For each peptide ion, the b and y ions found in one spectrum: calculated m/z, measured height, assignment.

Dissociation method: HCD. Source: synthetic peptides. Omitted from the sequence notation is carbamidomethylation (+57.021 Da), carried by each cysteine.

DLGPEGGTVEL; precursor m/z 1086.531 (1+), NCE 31
229.118 <346> = b(2)+
261.145 <154> = y(2)+
286.140 <192> = b(3)+
383.193 <346> = b(4)+
512.235 <519> = b(5)+
569.257 <442> = b(6)+
575.304 <135> = y(6)+
626.278 <538> = b(7)+
727.326 <999> = b(8)+
801.399 <864> = y(8)+
826.394 <307> = b(9)+
858.420 <711> = y(9)+
955.437 <230> = b(10)+

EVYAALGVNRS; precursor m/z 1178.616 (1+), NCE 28
262.151 <160> = y(2)+
376.194 <140> = y(3)+
392.182 <170> = b(3)+
463.219 <270> = b(4)+
532.284 <240> = y(5)+
534.256 <699> = b(5)+
645.368 <140> = y(6)+
647.340 <320> = b(6)+
704.361 <509> = b(7)+
716.405 <200> = y(7)+
787.442 <80> = y(8)+
803.430 <300> = b(8)+
950.505 <90> = y(9)+
1049.574 <919> = y(10)+
1073.574 <999> = b(10)+

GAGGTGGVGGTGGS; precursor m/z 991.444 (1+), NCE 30
321.140 <219> = y(4)+
378.162 <219> = y(5)+
435.183 <999> = y(6)+
458.199 <250> = b(7)+
534.252 <656> = y(7)+
557.268 <687> = b(8)+
591.273 <531> = y(8)+
614.289 <250> = b(9)+
648.295 <656> = y(9)+
749.342 <281> = y(10)+
772.358 <250> = b(11)+
806.364 <219> = y(11)+
863.385 <656> = y(12)+
886.401 <219> = b(13)+

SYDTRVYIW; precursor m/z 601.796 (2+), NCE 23
205.097 <689> = y(1)+
251.103 <100> = b(2)+
318.181 <240> = y(2)+
366.130 <30> = b(3)+
443.209 <70> = b(7)++
481.245 <20> = y(3)+
499.751 <90> = b(8)++
580.313 <20> = y(4)+
623.278 <50> = b(5)+
722.347 <90> = b(6)+
736.414 <20> = y(5)+
837.462 <60> = y(6)+
885.410 <390> = b(7)+
952.489 <310> = y(7)+
998.494 <999> = b(8)+

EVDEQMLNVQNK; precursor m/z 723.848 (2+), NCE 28
147.113 <260> = y(1)+
229.118 <689> = b(2)+
261.156 <430> = y(2)+
344.145 <180> = b(3)+
389.214 <370> = y(3)+
488.283 <380> = y(4)+
602.326 <659> = y(5)+
715.410 <999> = y(6)+
846.450 <819> = y(7)+
974.509 <420> = y(8)+
1103.551 <220> = y(9)+
1218.578 <709> = y(10)+

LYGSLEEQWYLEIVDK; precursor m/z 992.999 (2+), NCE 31
147.113 <190> = y(1)+
262.140 <669> = y(2)+
277.155 <529> = b(2)+
334.176 <320> = b(3)+
361.208 <759> = y(3)+
421.208 <310> = b(4)+
474.292 <579> = y(4)+
534.292 <100> = b(5)+
603.335 <509> = y(5)+
663.335 <110> = b(6)+
716.419 <549> = y(6)+
792.377 <70> = b(7)+
879.482 <909> = y(7)+
920.436 <130> = b(8)+
936.457 <100> = y(15)++
1065.562 <999> = y(8)+
1106.515 <160> = b(9)+
1193.620 <529> = y(9)+
1269.579 <80> = b(10)+
1322.663 <809> = y(10)+
1451.705 <729> = y(11)+
1511.705 <40> = b(12)+
1564.789 <240> = y(12)+
1651.821 <110> = y(13)+
1708.843 <340> = y(14)+

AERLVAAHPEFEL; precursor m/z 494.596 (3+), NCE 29
132.102 <769> = y(1)+
357.188 <20> = b(3)+
424.741 <320> = b(8)++
470.272 <20> = b(4)+
473.267 <50> = b(9)++
537.788 <999> = b(10)++
569.341 <30> = b(5)+
611.322 <799> = b(11)++
640.378 <30> = b(6)+
675.844 <849> = b(12)++
711.415 <140> = b(7)+
848.474 <559> = b(8)+

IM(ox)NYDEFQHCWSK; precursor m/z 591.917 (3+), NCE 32
147.113 <519> = y(1)+
234.145 <689> = y(2)+
261.127 <390> = b(2)+
359.160 <200> = y(5)++
420.224 <410> = y(3)+
423.190 <40> = y(6)++
496.724 <180> = y(7)++
538.233 <70> = b(4)+
561.245 <220> = y(8)++
580.255 <849> = y(4)+
618.759 <470> = y(9)++
653.260 <80> = b(5)+
700.290 <599> = y(10)++
717.314 <999> = y(5)+
757.312 <719> = y(11)++
782.303 <90> = b(6)+
814.319 <30> = b(12)++
830.830 <390> = y(12)++
845.372 <310> = y(6)+
992.441 <400> = y(7)+
1121.483 <240> = y(8)+
1236.510 <559> = y(9)+
1399.574 <90> = y(10)+

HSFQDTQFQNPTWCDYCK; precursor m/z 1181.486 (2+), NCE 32
225.098 <519> = b(2)+
307.143 <330> = y(2)+
372.167 <90> = b(3)+
470.207 <360> = y(3)+
500.225 <90> = b(4)+
585.234 <120> = y(4)+
615.252 <290> = b(5)+
716.300 <120> = b(6)+
745.264 <549> = y(5)+
844.358 <220> = b(7)+
931.344 <330> = y(6)+
991.427 <210> = b(8)+
1032.391 <90> = y(7)+
1119.485 <390> = b(9)+
1129.444 <999> = y(8)+
1233.528 <589> = b(10)+
1243.487 <320> = y(9)+
1518.614 <120> = y(11)+

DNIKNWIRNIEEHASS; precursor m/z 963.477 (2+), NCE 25
401.178 <222> = y(4)+
530.221 <111> = y(5)+
831.921 <555> = b(13)++
867.440 <999> = b(14)++
905.963 <222> = y(15)++
910.956 <555> = b(15)++